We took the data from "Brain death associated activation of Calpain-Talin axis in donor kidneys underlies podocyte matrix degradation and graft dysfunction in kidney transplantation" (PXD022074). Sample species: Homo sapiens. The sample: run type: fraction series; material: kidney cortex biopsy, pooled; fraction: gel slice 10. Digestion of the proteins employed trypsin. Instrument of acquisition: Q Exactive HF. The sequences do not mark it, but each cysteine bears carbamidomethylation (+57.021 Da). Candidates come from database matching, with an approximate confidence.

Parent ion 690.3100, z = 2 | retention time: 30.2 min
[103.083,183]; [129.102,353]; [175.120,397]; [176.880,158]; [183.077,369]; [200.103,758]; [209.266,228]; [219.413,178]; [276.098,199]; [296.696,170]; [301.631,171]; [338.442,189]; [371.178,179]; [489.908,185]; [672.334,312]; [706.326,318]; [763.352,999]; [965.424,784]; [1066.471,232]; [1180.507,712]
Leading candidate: AQNTW[Oxidation]GCGNSLR, 90%
Mods: oxidation on W5; Error: +0.5 ppm; Matched intensity: 65%; Backbone bonds with an ion: 6 of 11
Peak labels: 175.120 = y1, 183.077 = b2-NH3, 200.103 = b2, 706.326 = y6, 763.352 = y7, 965.424 = y8, 1066.471 = y9, 1180.507 = y10